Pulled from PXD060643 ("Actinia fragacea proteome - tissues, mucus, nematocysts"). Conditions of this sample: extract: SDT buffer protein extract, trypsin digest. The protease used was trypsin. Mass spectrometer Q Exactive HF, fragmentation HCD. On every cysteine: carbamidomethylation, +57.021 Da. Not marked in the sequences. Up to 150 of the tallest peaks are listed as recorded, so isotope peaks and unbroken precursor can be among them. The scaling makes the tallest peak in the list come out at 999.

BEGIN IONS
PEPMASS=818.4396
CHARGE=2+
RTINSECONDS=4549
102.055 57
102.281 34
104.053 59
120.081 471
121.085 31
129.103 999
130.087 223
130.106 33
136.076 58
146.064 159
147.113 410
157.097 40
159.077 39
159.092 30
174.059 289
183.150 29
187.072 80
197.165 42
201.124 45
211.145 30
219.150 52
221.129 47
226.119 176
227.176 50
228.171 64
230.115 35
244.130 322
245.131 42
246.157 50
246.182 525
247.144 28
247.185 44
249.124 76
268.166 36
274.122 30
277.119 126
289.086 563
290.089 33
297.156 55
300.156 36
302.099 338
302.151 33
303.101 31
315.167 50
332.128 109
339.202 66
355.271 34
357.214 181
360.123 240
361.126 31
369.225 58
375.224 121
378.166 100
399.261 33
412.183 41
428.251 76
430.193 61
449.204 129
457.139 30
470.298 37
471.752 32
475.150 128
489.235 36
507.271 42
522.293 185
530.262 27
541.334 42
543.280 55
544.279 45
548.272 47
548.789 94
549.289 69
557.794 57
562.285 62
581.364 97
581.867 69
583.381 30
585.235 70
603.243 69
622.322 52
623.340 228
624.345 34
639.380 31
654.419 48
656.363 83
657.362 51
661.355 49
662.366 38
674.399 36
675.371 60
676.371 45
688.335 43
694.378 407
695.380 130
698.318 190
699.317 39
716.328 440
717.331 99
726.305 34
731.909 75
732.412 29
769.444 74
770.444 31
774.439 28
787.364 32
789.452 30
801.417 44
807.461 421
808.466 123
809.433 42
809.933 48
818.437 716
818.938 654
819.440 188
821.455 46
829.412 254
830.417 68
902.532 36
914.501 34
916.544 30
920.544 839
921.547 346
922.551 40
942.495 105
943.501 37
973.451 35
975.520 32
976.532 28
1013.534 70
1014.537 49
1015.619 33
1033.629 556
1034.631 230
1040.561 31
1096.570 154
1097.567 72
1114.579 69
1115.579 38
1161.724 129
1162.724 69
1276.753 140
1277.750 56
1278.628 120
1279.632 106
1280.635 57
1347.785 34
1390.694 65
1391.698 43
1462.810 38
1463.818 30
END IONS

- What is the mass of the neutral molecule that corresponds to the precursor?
  By the relation M = (m/z − 1.00728) × 2, M is 1634.865 Da.

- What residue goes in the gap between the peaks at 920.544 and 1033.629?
  The match is leucine or isoleucine (L/I): gap 113.085, residue mass 113.084.

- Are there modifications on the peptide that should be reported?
  Modified: yes (acetylation on the N-terminus).

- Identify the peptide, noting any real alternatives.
  (ac)-MDADKILIATFEVK
P(correct): 99%

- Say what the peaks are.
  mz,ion
102.055,imm. E
104.053,imm. M
120.081,imm. F
121.085,imm. F isotope
129.103,y_1-H2O
130.087,y_1-NH3
130.106,y_1-H2O isotope
146.064,a_1
147.113,y_1
159.077,DA-CO internal
174.059,b_1
187.072,DA internal
221.129,TF-CO internal
227.176,IL internal
228.171,y_2-H2O
244.130,DK internal
245.131,DK internal isotope
246.182,y_2
247.185,y_2 isotope
249.124,TF internal
277.119,FE internal
289.086,b_2
290.089,b_2 isotope
302.099,DAD internal
303.101,DAD internal isotope
315.167,ADK internal
332.128,a_3
355.271,KIL internal
357.214,y_3-H2O
360.123,b_3
361.126,b_3 isotope
375.224,y_3
378.166,TFE internal
399.261,LIAT internal
428.251,ADKI internal
430.193,DADK internal
449.204,ATFE internal
457.139,b_4-H2O
470.298,DKIL internal
471.752,b_8^2
475.150,b_4
507.271,b_9^2
522.293,y_4
548.789,b_10-H2O^2
549.289,b_10-H2O^2 isotope
557.794,b_10^2
581.364,y_10^2
581.867,y_10^2 isotope
585.235,b_5-H2O
603.243,b_5
622.322,b_11-H2O^2
623.340,y_5
624.345,y_5 isotope
674.399,y_12^2
688.335,a_6
694.378,y_6
695.380,y_6 isotope
698.318,b_6-H2O
699.317,b_6-H2O isotope
716.328,b_6
717.331,b_6 isotope
731.909,y_13^2
732.412,y_13^2 isotope
789.452,y_7-H2O
801.417,a_7
807.461,y_7
808.466,y_7 isotope
809.433,parent-H2O^2
809.933,parent-H2O^2 isotope
818.437,parent^2
818.938,parent^2 isotope
819.440,parent^2 2nd isotope
829.412,b_7
830.417,b_7 isotope
902.532,y_8-H2O
914.501,a_8
920.544,y_8
921.547,y_8 isotope
922.551,y_8 2nd isotope
942.495,b_8
943.501,b_8 isotope
1013.534,b_9
1014.537,b_9 isotope
1015.619,y_9-H2O
1033.629,y_9
1034.631,y_9 isotope
1096.570,b_10-H2O
1097.567,b_10-H2O isotope
1114.579,b_10
1115.579,b_10 isotope
1161.724,y_10
1162.724,y_10 isotope
1276.753,y_11
1277.750,y_11 isotope
1347.785,y_12
1390.694,b_12
1391.698,b_12 isotope
1462.810,y_13
1463.818,y_13 isotope

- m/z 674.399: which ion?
  m/z 674.399 corresponds to y_12^2, i.e. the last 12 residues (ADKILIATFEVK), charge 2+.

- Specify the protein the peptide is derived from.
  Heat shock protein beta-6-like (LOC116303826, A0A6P8IQR8, Actinia tenebrosa), residues 1 to 14.